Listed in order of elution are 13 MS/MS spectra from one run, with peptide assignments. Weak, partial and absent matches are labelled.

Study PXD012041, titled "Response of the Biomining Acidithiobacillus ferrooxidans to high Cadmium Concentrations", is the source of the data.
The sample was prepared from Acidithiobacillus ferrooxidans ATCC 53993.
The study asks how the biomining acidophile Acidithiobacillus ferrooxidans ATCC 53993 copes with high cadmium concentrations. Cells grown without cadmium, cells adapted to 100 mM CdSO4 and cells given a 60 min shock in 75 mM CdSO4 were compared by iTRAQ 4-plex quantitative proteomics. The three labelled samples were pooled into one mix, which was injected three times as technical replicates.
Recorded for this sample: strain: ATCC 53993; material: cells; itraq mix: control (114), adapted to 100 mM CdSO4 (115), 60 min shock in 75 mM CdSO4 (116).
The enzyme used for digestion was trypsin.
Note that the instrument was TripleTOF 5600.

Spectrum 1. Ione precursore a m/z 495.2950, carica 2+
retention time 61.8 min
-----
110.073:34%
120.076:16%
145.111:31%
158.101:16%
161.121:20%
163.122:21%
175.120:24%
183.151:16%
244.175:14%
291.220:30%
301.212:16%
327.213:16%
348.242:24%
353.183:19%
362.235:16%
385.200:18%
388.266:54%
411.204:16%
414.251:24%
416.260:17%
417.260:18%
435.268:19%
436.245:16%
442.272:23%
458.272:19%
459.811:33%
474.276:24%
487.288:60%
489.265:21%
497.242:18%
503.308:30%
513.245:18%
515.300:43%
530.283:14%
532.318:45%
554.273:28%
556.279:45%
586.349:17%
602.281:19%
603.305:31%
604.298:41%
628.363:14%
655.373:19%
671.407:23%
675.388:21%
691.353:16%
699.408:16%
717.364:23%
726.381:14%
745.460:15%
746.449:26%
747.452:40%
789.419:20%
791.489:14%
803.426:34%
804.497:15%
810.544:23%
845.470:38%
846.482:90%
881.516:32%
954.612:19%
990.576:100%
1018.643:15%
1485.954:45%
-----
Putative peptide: no peptide assigned

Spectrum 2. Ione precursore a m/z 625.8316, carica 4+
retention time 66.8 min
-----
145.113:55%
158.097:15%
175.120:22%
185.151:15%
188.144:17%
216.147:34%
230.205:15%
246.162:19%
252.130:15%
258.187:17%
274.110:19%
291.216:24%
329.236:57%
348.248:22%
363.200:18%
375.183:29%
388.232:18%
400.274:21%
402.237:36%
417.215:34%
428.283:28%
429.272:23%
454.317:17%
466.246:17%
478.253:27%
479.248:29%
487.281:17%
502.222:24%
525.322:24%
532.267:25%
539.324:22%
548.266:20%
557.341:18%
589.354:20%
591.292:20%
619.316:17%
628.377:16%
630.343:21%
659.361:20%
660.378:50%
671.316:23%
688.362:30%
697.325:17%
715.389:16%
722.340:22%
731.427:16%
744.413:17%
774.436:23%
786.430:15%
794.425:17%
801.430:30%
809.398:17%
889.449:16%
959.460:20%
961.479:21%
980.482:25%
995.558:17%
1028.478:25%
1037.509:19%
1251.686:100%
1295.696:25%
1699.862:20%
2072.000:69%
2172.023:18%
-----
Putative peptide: no reliable match

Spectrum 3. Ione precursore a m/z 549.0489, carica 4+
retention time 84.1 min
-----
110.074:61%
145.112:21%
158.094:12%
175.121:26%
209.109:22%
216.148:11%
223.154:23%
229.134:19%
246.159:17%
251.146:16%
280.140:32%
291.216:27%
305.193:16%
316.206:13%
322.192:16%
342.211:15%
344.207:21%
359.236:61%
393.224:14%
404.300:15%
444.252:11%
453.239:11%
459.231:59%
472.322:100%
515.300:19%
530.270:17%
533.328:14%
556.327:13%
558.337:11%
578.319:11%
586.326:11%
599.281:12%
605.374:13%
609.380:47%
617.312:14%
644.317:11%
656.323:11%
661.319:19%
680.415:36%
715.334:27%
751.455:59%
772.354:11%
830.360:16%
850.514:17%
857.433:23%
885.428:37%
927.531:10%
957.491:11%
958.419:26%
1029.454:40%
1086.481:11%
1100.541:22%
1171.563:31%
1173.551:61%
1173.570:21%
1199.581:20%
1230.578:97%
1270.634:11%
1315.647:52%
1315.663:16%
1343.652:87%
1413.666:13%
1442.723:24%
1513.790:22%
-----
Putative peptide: unknown

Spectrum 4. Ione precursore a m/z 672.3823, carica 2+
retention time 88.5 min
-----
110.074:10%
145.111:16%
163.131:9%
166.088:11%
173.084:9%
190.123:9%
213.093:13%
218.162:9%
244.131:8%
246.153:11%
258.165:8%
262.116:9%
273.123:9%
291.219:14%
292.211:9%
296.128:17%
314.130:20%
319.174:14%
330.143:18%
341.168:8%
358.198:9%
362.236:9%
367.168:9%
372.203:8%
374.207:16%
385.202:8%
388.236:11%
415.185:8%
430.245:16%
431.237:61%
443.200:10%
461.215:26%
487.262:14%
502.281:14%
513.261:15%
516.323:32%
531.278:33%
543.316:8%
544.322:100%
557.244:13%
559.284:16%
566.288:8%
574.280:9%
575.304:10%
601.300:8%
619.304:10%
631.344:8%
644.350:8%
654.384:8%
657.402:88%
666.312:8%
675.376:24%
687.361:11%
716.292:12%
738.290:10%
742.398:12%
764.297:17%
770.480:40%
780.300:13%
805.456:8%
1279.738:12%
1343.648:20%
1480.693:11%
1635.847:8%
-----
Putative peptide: none found

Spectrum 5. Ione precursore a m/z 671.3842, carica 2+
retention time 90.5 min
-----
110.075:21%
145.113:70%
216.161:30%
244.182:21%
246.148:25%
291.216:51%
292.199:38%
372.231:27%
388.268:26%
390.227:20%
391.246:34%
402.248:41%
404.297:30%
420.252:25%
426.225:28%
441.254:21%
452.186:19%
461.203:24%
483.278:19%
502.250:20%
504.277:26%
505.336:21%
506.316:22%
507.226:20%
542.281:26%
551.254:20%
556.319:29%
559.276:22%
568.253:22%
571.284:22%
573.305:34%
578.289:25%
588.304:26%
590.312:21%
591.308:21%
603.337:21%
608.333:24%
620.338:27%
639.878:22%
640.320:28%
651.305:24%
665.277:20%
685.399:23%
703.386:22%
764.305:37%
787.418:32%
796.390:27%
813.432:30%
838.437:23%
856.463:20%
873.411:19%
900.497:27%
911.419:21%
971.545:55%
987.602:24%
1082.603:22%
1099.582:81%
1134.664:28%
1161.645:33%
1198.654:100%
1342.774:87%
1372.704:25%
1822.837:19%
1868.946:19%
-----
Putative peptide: not identified

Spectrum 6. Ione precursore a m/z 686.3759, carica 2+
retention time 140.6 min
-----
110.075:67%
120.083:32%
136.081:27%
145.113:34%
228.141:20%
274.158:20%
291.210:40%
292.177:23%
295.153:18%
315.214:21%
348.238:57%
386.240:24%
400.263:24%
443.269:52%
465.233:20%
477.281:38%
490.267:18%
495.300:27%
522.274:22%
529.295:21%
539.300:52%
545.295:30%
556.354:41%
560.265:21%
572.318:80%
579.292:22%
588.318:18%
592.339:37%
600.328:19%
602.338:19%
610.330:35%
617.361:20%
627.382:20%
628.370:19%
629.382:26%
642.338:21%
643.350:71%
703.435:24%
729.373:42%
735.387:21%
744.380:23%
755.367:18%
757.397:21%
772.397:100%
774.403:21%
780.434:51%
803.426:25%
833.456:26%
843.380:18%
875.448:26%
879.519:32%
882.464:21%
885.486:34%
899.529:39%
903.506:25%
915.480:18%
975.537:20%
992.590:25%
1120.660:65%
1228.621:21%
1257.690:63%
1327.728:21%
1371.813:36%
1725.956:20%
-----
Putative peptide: unknown
Part of the spectrum fits: (itraq4)-AVQEAELMAGVQIHGAIVGIAGGHIR (4+), giving b2 315.214, b4 572.318, b5 643.350, b6 772.397, y9 879.519, b7 885.486, y12 1120.660

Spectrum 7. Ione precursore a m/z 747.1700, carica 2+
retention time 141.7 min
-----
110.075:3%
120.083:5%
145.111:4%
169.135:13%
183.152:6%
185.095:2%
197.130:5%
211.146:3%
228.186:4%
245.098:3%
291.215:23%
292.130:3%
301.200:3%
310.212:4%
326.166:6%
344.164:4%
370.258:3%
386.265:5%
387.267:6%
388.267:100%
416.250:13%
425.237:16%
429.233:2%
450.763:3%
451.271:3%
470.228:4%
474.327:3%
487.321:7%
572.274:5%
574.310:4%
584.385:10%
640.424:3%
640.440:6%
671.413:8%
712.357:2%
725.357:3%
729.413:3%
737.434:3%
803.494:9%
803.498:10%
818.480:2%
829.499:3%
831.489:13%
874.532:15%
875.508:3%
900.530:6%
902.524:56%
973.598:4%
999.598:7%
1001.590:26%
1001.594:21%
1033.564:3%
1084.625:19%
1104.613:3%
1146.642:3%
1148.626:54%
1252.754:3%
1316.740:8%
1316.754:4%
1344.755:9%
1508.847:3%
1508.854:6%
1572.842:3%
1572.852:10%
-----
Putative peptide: not identified

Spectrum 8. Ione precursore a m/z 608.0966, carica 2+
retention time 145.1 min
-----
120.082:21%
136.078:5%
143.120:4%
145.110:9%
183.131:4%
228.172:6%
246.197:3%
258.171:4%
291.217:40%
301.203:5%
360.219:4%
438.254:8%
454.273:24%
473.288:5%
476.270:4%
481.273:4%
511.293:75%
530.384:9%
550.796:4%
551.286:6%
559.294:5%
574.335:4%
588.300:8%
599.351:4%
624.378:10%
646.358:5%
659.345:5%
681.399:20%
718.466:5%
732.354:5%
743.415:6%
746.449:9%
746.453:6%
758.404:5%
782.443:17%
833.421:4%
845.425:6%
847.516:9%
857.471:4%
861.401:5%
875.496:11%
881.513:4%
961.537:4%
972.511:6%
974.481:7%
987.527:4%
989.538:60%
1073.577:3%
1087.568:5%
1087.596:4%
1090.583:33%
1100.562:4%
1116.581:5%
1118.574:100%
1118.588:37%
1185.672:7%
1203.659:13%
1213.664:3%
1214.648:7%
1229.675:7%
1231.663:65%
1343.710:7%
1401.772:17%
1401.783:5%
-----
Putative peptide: none found

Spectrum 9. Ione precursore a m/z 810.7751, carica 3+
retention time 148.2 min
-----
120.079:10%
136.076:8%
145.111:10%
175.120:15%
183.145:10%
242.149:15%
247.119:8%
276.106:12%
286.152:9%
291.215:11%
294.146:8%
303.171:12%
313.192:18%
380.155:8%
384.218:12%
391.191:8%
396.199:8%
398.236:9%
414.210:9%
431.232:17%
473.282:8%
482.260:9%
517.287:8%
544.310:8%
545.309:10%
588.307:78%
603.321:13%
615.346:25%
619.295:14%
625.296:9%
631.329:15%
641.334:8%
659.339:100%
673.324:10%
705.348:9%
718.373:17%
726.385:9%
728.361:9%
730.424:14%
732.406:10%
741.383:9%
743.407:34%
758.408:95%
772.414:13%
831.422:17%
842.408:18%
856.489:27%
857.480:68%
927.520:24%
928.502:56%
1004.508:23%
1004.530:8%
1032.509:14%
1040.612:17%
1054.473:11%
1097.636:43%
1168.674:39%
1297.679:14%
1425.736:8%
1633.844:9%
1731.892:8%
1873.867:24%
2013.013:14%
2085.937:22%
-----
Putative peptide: no confident match

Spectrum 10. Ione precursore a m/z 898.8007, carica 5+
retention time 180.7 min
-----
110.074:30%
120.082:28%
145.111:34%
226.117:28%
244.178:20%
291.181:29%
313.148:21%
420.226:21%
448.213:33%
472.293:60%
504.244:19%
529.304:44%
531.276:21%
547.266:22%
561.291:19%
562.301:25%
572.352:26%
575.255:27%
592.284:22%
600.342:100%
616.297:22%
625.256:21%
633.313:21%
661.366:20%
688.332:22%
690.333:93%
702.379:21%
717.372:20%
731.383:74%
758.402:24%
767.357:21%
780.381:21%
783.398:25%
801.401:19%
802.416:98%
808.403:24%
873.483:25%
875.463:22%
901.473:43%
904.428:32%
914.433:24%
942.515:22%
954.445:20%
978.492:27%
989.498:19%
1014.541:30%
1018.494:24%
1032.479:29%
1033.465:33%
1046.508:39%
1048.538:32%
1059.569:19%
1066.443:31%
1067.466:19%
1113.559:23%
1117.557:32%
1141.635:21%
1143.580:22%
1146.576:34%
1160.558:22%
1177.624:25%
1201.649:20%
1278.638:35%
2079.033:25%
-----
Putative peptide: no reliable match

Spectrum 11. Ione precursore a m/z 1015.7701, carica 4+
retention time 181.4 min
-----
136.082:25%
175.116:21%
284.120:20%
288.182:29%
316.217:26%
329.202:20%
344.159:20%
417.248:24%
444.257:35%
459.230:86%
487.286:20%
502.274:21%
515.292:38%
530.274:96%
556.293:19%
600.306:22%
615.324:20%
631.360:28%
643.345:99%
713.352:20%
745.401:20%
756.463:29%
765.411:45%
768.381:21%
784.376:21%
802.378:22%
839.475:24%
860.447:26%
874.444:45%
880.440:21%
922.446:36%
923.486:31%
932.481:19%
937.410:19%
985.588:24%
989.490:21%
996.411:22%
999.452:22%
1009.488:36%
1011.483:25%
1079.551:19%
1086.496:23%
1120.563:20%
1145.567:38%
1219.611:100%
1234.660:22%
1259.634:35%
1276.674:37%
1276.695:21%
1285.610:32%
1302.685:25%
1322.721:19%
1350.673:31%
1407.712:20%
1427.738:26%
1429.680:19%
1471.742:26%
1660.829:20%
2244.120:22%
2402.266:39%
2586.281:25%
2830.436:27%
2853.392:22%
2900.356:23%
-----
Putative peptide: unassigned

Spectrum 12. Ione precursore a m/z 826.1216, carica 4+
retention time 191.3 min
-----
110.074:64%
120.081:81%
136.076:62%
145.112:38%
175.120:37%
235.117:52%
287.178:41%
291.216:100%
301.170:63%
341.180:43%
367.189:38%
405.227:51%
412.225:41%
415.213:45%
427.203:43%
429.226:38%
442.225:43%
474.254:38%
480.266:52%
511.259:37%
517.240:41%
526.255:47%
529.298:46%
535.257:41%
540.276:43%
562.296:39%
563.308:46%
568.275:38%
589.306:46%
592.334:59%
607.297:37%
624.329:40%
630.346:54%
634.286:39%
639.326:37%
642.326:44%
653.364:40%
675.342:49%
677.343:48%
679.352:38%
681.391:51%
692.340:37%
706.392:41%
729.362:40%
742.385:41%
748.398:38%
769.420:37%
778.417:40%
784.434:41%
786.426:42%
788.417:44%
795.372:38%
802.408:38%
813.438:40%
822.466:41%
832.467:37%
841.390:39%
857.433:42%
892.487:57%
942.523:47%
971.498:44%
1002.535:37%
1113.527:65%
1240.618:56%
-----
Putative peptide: unidentified

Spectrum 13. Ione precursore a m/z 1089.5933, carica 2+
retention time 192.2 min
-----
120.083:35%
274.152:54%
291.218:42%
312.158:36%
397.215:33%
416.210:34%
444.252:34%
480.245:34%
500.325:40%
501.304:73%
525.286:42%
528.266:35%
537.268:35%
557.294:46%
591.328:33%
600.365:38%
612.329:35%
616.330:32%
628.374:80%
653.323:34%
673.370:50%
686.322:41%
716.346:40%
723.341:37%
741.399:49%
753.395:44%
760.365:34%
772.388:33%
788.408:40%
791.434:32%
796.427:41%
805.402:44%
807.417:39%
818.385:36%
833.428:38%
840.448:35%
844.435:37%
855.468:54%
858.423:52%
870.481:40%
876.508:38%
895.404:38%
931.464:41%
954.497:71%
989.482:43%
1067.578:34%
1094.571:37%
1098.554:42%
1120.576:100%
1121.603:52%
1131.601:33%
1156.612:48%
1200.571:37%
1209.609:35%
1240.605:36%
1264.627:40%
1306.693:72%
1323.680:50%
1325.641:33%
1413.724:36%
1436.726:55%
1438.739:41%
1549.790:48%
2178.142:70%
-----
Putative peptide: unknown